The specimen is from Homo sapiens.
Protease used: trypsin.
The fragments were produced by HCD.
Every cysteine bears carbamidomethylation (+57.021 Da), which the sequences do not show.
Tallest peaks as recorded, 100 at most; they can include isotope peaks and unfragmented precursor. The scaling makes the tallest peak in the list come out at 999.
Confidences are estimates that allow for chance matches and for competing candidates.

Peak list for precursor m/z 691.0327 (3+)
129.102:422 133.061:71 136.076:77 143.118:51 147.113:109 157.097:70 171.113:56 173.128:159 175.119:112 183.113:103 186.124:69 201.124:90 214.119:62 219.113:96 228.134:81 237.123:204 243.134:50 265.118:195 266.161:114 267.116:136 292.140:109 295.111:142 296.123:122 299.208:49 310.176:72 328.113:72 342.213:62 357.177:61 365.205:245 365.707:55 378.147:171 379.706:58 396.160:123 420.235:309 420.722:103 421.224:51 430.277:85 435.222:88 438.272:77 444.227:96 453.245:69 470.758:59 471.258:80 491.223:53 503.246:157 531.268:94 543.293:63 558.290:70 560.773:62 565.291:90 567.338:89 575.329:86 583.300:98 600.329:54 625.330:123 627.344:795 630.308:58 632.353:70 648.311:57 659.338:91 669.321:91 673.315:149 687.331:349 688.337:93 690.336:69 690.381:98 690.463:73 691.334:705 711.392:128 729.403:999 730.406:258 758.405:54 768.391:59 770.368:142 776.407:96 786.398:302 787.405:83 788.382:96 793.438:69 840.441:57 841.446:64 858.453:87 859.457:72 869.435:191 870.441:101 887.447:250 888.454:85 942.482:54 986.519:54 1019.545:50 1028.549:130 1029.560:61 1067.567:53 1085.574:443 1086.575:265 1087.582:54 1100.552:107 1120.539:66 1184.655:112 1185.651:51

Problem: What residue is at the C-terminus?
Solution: Lysine, i.e. K.

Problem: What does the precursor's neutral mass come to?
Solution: The expression (m/z − 1.00728) × 3 evaluates to 2070.076 Da.

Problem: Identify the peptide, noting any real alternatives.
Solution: VGGKESEVTVGGLEPGHKYK
Confidence in the match: confident, 99%

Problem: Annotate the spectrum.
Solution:
147.113 y1
310.176 y2
438.272 y3
575.329 y4
632.353 y5
729.403 y6
365.205 y6^2
858.453 y7
1028.549 y9
1085.574 y10
543.293 y10^2
1184.655 y11
157.097 b2
214.119 b3
342.213 b4
471.258 b5
558.290 b6
687.331 b7
786.398 b8
887.447 b9
444.227 b9^2
986.519 b10
1100.552 b12
840.441 y7-H2O
420.722 y7-H2O^2
1067.567 y10-H2O
453.245 b5-H2O
669.321 b7-H2O
768.391 b8-H2O
869.435 b9-H2O
435.222 b9-H2O^2
129.102 a2
186.124 a3
659.338 a7
758.405 a8
859.457 a9
143.118 int(GL-CO)
171.113 int(GL)
173.128 int(VT-CO)
183.113 int(VT-H2O)
201.124 int(VT)
228.134 int(GGL)
243.134 int(LE)
266.161 int(HK)
292.140 int(PGH)
357.177 int(GGLE)
420.235 int(PGHK)
583.300 int(PGHKY)
136.076 immonium Y
365.707 y6^2+i
421.224 y7-H2O^2+i
688.337 b7+i
730.406 y6+i
787.405 b8+i
870.441 b9-H2O+i
888.454 b9+i
1029.560 y9+i
1086.575 y10+i
1087.582 y10+2i
1185.651 y11+i

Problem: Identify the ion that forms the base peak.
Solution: The ion observed at m/z 729.403 is y6. It represents the last 6 residues (PGHKYK), charge 1+.

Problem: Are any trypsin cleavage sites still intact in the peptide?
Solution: Yes, 2; the enzyme did not cut after K4 and K18.

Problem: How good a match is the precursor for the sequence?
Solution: Calculated m/z: 691.0321; error: +0.8 ppm.